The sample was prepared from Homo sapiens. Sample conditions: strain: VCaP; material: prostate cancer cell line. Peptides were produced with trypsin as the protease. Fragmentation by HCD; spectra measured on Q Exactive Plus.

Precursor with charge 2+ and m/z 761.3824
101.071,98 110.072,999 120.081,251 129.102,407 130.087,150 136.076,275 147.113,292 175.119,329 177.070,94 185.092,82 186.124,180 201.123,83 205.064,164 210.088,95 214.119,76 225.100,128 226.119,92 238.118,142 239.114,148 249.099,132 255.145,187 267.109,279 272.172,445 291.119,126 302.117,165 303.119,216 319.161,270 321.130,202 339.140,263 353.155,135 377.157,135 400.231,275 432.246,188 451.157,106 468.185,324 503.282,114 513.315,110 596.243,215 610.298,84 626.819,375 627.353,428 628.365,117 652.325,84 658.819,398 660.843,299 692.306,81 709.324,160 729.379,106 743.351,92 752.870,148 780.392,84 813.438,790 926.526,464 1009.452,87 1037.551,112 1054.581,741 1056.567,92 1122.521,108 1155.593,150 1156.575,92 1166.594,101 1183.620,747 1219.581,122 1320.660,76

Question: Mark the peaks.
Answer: 101.071 (Imm-Q), 110.072 (Imm-H), 175.119 (y_1), 225.100 (internal SH), 226.119 (internal QP), 239.114 (internal HE-CO), 249.099 (internal HE-H2O), 255.145 (y_2-NH3), 267.109 (internal HE), 272.172 (y_2), 321.130 (b_3-H2O), 339.140 (b_3), 400.231 (y_3), 451.157 (b_4-NH3), 468.185 (b_4), 513.315 (y_4), 596.243 (b_5), 627.353 (y_5), 652.325 (y_10-NH3++), 660.843 (y_10++), 692.306 (b_6-NH3), 709.324 (b_6), 752.870 (precursor-NH3++), 813.438 (y_6), 926.526 (y_7), 1009.452 (b_8), 1037.551 (y_8-NH3), 1054.581 (y_8), 1166.594 (y_9-NH3), 1183.620 (y_9)

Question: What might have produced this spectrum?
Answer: NSHEQLWNIQPR
Match probability: 0.99